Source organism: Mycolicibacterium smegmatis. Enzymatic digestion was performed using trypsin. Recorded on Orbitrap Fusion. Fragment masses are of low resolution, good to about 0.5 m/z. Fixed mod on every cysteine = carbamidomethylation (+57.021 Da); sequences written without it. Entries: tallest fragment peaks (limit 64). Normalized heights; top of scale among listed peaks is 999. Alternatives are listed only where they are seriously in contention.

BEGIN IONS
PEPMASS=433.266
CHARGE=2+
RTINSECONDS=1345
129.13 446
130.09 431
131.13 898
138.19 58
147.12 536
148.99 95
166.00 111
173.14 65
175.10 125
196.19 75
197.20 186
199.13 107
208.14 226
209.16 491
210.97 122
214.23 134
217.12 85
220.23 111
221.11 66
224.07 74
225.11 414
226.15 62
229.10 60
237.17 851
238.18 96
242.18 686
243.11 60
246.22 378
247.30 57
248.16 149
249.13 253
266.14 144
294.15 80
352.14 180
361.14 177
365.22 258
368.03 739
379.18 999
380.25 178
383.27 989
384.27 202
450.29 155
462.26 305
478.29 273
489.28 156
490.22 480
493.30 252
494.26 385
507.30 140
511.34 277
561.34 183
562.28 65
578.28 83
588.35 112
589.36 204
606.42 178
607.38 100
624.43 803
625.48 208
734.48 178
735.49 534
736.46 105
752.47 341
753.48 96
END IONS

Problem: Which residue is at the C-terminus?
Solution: Lysine (K).

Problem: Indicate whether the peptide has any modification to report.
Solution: No, none to report.

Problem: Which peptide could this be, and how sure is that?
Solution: IQLQHVK
Confidence: 99%

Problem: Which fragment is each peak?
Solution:
| m/z | ion |
|---|---|
| 383.27 | y3 |
| 624.43 | y5 |
| 242.18 | b2 |
| 147.12 | y1 |
| 129.13 | y1-H2O |
| 225.11 | b2-NH3 |
| 246.22 | y2 |
| 752.47 | y6 |
| 511.34 | y4 |
| 365.22 | y3-H2O |
| 625.48 | y5 isotope |
| 384.27 | y3 isotope |
| 214.23 | a2 |
| 753.48 | y6 isotope |
| 224.07 | b2-H2O |
| 229.10 | y2-NH3 |

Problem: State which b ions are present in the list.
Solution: b2.

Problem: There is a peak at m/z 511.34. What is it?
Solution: It is y4 at m/z 511.34: the last 4 residues (QHVK), charge 1+.

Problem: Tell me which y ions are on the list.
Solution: y1, y2, y3, y4, y5 and y6.

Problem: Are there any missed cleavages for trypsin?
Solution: There are none.